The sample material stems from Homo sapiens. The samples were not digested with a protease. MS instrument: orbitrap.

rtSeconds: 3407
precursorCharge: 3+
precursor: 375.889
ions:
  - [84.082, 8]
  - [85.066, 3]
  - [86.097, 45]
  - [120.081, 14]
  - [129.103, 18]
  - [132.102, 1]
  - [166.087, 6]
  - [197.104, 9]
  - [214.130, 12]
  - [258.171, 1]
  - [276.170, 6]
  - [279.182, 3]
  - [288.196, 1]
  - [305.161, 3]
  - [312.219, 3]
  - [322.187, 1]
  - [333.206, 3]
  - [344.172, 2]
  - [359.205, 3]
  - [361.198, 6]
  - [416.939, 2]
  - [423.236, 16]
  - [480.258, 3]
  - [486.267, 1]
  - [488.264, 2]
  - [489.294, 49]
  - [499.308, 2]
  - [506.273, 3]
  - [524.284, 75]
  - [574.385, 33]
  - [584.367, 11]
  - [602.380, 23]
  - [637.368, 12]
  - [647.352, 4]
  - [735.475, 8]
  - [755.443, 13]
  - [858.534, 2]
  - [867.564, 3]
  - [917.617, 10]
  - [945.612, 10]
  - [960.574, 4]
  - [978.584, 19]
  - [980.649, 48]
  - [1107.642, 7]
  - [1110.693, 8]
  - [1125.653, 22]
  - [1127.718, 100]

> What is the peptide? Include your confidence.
{"GRFKITTRF": "99%"}

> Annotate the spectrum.
imm K-NH3 (84.082), imm L/I (86.097), imm F (120.081), y1 (166.087), b2-NH3 (197.104), b2 (214.130), int. FK (276.170), y2-NH3 (305.161), y2 (322.187), a3 (333.206), b3-NH3 (344.172), int. TTR (359.205), b3 (361.198), y3 (423.236), b4 (489.294), y4-H2O (506.273), y4 (524.284), a5 (574.385), b5-H2O (584.367), b5 (602.380), y5 (637.368), b8 (960.574), prec (1125.653)